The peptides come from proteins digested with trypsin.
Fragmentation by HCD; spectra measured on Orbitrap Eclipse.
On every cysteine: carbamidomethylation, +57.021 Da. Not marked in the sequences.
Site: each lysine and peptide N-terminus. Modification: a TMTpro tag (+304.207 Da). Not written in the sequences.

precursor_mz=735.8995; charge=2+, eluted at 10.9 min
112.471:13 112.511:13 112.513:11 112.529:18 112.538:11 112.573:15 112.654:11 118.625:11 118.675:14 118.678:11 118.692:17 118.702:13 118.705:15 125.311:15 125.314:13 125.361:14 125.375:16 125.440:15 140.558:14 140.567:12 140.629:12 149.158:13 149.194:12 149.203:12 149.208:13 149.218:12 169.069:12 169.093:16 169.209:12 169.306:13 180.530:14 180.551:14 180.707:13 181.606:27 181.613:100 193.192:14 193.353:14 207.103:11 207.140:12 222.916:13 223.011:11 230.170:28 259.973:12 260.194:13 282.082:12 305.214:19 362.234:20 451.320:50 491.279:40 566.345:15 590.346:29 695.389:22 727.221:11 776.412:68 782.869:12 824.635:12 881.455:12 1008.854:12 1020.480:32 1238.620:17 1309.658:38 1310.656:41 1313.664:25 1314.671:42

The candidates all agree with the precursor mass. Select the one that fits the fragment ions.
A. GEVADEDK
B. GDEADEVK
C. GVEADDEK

Best fit: A
Matched b and y fragment ions: 9 for A, 3 for B and 7 for C.

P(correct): 0.99
Peak labels: {"whole tag": 305.214, "b1": 362.234, "y1": 451.320, "b2": 491.279, "y2": 566.345, "b3": 590.346, "y3": 695.389, "b5": 776.412, "y5": 881.455, "b7": 1020.480}